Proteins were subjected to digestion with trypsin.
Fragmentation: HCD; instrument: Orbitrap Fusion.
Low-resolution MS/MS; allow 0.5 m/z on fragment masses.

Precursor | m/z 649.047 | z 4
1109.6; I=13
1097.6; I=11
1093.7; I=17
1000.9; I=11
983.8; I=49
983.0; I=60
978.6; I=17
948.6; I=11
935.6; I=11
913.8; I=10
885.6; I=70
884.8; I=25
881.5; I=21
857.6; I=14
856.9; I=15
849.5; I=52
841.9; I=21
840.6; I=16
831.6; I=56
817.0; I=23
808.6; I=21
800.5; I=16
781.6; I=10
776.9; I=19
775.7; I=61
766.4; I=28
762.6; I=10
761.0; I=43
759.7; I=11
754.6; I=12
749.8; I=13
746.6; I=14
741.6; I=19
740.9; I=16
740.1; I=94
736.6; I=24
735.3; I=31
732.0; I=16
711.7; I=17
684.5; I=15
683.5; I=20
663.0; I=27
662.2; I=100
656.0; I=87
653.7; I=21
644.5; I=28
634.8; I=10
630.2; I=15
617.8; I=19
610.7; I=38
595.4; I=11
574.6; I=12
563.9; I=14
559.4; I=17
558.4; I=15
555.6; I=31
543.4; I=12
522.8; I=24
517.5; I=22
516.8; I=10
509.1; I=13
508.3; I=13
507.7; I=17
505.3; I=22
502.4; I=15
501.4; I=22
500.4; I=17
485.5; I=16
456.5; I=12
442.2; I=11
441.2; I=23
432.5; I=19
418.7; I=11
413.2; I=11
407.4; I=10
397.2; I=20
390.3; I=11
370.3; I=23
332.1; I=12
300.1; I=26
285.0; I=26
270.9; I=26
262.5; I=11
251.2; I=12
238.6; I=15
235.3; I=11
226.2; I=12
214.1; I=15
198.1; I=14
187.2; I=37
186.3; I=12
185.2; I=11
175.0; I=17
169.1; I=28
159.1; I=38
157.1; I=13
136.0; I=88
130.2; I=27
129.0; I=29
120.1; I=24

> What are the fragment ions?
662.2 y_11^2+
740.1 y_13^2+
136.0 imm Y
775.7 y_14^2+
831.6 y_21^3+
159.1 imm W
766.4 b_6
522.8 b_8^2+
441.2 b_7^2+
881.5 b_7
808.6 b_14^2+
978.6 y_8
711.7 y_12^2+
558.4 b_9^2+
856.9 y_15^2+
1109.6 y_9
226.2 b_4^2+
390.3 y_3

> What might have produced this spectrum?
TPHDEWDYAGVNVMMLSEQKDK - 99%

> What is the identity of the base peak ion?
The peak at m/z 662.2 belongs to y_11^2+, i.e. the last 11 residues (NVMMLSEQKDK), charge 2+.

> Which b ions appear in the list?
b4, b6, b7, b8, b9 and b14.